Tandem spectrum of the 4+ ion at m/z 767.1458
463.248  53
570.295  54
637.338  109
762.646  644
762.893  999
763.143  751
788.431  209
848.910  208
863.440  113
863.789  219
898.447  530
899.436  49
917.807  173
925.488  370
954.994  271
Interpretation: EGKYTTVQLHIVAESENQLHDINSALR - highly likely, 90%
Modified residues: none | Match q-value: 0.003 | Protein: UPF0250 protein PP_4802 (PP_4802, Q88DM3)
Identified fragments:
y8++ 463.248
b10-H2O++ 570.295
precursor-H2O++++ 762.646
precursor-NH3++++ 762.893
precursor-NH3++++ isotope 763.143
y7 788.431
y15++ 848.910
y23+++ 863.440
y16++ 898.447
y24+++ 917.807
y8 925.488
y17++ 954.994

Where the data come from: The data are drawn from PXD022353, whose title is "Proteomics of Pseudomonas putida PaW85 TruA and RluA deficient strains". The sample comes from Pseudomonas putida KT2440. Cells grown in M9 glucose + casamino acids to mid-log (OD580 ~1.0); whole-cell proteome trypsin digested; label-free LC-MS/MS on Agilent 1200 nanoLC with LTQ Orbitrap XL; MaxQuant/Perseus quantification. Sample conditions: strain: PaW85 (KT2440 isogenic); material: whole cells; genotype: wild type; medium: M9 glucose + casamino acids; time: mid-log phase. Enzyme: trypsin. The mass spectrometer was LTQ Orbitrap XL.